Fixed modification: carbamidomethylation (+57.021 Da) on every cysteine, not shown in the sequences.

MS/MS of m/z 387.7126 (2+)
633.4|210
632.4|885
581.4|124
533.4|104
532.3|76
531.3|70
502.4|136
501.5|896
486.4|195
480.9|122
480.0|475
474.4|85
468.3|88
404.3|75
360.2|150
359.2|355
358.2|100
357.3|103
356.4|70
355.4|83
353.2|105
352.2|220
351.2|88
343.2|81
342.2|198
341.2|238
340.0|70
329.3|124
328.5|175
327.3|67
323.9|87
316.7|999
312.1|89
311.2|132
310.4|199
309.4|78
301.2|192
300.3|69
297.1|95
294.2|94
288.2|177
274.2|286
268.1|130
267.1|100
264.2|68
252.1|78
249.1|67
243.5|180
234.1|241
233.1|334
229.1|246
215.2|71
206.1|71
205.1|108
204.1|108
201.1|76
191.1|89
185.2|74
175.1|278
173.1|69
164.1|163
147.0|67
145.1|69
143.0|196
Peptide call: AAMLSPGK (very high, 98%)
Monoisotopic mass: 773.4106 Da; Share of listed intensity explained: 38%; Bond coverage: 6 of 7; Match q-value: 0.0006; Organism: Trypanosoma cruzi
Labelled peaks:
633.4|210 "y6 iso1"
632.4|885 "y6"
581.4|124 "n/a"
533.4|104 "n/a"
532.3|76 "n/a"
531.3|70 "n/a"
502.4|136 "y5 iso1"
501.5|896 "y5"
486.4|195 "n/a"
480.9|122 "n/a"
480.0|475 "n/a"
474.4|85 "b5"
468.3|88 "n/a"
404.3|75 "n/a"
360.2|150 "n/a"
359.2|355 "n/a"
358.2|100 "n/a"
357.3|103 "n/a"
356.4|70 "n/a"
355.4|83 "n/a"
353.2|105 "n/a"
352.2|220 "y7++"
351.2|88 "n/a"
343.2|81 "n/a"
342.2|198 "n/a"
341.2|238 "n/a"
340.0|70 "n/a"
329.3|124 "n/a"
328.5|175 "n/a"
327.3|67 "n/a"
323.9|87 "n/a"
316.7|999 "y6++"
312.1|89 "n/a"
311.2|132 "n/a"
310.4|199 "n/a"
309.4|78 "n/a"
301.2|192 "y3"
300.3|69 "n/a"
297.1|95 "n/a"
294.2|94 "n/a"
288.2|177 "n/a"
274.2|286 "b3"
268.1|130 "n/a"
267.1|100 "n/a"
264.2|68 "n/a"
252.1|78 "n/a"
249.1|67 "n/a"
243.5|180 "n/a"
234.1|241 "n/a"
233.1|334 "n/a"
229.1|246 "n/a"
215.2|71 "n/a"
206.1|71 "n/a"
205.1|108 "n/a"
204.1|108 "y2"
201.1|76 "n/a"
191.1|89 "n/a"
185.2|74 "n/a"
175.1|278 "n/a"
173.1|69 "n/a"
164.1|163 "n/a"
147.0|67 "y1"
145.1|69 "n/a"
143.0|196 "b2"

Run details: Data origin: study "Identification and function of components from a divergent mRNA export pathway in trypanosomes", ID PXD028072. The sample analysed here came from Trypanosoma cruzi Dm28c. Digestion protease: trypsin. Acquisition instrument: LTQ Orbitrap XL ETD. MS2 resolution: low (0.5 m/z tolerance).